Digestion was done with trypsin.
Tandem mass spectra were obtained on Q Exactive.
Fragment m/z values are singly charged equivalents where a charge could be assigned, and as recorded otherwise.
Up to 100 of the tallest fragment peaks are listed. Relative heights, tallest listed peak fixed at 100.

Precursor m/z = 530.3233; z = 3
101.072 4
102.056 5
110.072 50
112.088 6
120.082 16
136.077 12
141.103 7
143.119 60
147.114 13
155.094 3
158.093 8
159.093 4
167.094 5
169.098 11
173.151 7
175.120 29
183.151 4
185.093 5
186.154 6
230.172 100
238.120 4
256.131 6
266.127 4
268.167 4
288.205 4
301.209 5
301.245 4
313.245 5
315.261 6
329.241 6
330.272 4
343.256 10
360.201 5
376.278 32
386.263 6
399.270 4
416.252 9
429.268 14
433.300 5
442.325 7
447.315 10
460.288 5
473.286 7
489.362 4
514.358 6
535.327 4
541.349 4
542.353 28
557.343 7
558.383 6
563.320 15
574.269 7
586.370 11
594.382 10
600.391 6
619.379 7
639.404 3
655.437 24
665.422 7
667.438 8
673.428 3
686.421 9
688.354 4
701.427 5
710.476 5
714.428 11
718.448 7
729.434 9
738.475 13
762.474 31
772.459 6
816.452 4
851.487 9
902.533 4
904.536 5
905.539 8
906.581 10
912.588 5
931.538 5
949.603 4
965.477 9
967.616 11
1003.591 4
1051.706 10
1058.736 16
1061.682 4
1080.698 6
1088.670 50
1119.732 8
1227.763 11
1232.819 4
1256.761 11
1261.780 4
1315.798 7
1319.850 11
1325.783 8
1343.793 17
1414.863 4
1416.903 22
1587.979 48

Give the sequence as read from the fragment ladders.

Precursor record: m/z 530.3233 | charge 3+ | neutral mass 1587.948 Da.

From the C-terminus, the y series, with water plus one proton (19.018) as its origin:
y1 175.120: +156.102 = R
y 360.201: +185.081 = perhaps A + N, or G + Q (order unknown)
y 473.286: +113.085 = L/I
y 586.370: +113.084 = L/I
y 714.428: +128.058 = Q
y 851.487: +137.059 = H
MH+ exceeds the last y ion by 737.47, corresponding to a gap that this step does not resolve

Reading from the N-terminal end, the b series starts at a proton (1.007):
b1 301.209: +300.202 = A with the terminal +229.16
b 429.268: +128.059 = perhaps Q, or A + G (order unknown)
b 542.353: +113.085 = L/I
b 639.404: +97.051 = P
b 738.475: +99.071 = V
b 1003.591: +265.116 = perhaps H + Q (order unknown)

From these steps alone: [+229.1629]-A[128.059 Da]LPVHQLL[185.081 Da]R. L stands for leucine or isoleucine, which have the same mass.

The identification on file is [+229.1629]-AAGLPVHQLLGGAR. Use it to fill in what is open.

AG weighs 128.059, for the gap of 128.059.
GGA weighs 185.080, for the gap of 185.081.
Calculated mass 1587.941 Da; observed 1587.948 Da.

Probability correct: 99%
Assignments: 230.172 is cleaved tag, 110.072 is imm H, 175.120 is y1, 542.353 is b4, 429.268 is b3, 738.475 is b6, 586.370 is y6, 714.428 is y7, 851.487 is y8, 158.093 is y1-NH3, 473.286 is y5, 514.358 is a4, 112.088 is imm R-NH3, 301.209 is b1, 360.201 is y4, 710.476 is a6, 268.167 is GLP internal, 101.072 is imm Q, 1003.591 is b8, 639.404 is b5